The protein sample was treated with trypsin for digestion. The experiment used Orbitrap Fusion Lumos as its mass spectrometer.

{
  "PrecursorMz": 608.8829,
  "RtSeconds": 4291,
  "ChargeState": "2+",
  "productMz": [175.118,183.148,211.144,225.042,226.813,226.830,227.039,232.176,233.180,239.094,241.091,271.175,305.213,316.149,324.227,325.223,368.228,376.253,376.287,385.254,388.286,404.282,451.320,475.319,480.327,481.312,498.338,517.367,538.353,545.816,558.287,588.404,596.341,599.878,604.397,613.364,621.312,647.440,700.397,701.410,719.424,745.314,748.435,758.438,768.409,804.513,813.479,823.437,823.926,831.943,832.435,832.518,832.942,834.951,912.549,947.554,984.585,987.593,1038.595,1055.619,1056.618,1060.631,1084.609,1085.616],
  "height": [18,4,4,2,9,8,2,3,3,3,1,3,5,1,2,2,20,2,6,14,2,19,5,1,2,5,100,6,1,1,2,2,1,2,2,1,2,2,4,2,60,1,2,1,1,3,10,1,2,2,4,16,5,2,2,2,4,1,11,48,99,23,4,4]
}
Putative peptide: [+304.2071]-VISDLPLR - 0.99
Modifications: a TMTpro tag on the N-terminus
Calculated monoisotopic mass: 1215.7512 Da
Mass error: +0.1 ppm
Stretches of unproven order: P6-L7
Annotated peaks:
498.34: y4
719.42: b4
368.23: y3-NH3
404.28: b1
175.12: y1
385.25: y3
813.48: y7
517.37: b2
376.29: a1
481.31: y4-NH3
305.21: whole tag
700.40: y6
183.15: int(LP-CO)
211.14: int(LP)
271.18: y2-NH3
604.40: b3
701.41: b4-H2O
599.88: prec-H2O²⁺
324.23: int(LPL)
480.33: y4-H2O
316.15: int(ISD)
596.34: y5-NH3
613.36: y5